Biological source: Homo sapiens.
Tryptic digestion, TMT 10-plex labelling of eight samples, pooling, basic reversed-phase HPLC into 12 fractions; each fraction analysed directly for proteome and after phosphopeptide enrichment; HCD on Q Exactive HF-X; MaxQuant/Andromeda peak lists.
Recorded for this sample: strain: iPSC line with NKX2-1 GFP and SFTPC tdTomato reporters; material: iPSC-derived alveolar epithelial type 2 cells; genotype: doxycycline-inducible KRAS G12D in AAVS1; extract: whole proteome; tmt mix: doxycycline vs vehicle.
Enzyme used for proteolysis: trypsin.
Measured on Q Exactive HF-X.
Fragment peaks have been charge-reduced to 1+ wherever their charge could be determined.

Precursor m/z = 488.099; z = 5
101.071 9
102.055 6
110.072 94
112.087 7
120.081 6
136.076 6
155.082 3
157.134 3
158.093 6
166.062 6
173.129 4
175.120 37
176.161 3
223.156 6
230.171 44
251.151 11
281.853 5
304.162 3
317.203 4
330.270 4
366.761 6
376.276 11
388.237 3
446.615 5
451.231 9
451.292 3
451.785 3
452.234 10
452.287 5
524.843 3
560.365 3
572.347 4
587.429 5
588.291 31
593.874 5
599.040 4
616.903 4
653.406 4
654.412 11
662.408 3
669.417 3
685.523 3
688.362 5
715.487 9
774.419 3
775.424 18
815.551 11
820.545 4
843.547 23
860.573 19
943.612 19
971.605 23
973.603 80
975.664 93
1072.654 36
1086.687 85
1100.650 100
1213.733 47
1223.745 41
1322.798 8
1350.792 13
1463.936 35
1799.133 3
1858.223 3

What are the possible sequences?
(+229.16)-K(+229.16)QQQELHLALK(+229.16)QER (prob. 99%)

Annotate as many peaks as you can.
ion	m/z
imm Q	101.07
imm E	102.06
imm H	110.07
imm R-NH3	112.09
y1-NH3	158.09
y1	175.12
internal-LH-CO	223.16
intact tag	230.17
internal-LH	251.15
y2	304.16
y5++	451.79
b1	587.43
b2	715.49
a3	815.55
b3	843.55
a4	943.61
b4	971.61
y6	973.60
a5	1072.65
y7	1086.69
b5	1100.65
b6	1213.73
y8	1223.75
a7	1322.80
b7	1350.79

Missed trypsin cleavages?
Cleavage was missed after K1 and K11, for a total of 2.